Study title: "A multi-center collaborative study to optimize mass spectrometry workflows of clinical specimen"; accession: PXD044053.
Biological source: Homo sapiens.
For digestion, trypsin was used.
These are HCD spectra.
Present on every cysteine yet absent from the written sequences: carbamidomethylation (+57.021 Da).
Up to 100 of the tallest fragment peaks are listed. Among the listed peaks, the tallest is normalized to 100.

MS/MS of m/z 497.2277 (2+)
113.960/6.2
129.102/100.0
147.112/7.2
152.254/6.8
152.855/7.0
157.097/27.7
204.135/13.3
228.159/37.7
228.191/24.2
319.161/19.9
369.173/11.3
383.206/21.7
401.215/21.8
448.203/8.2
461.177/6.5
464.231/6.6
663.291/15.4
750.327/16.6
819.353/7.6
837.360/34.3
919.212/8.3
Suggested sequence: GVSSSQEN(deam)GK
ID confidence: near certain, 99%
Elemental formula: C38H64N12O19; Calculated mass: 992.4411 Da; Share of listed intensity explained: 61%; Protein: Cell adhesion molecule 4 (CADM4, Q8NFZ8); Protein positions: 167-176; Residues the ladder does not order: G1-V2, S5-Q6
Interpreted peaks: 129.102 [a2], 147.112 [y1], 157.097 [b2], 204.135 [y2], 319.161 [y3], 448.203 [y4], 663.291 [y6], 750.327 [y7], 819.353 [y8-H2O], 837.360 [y8]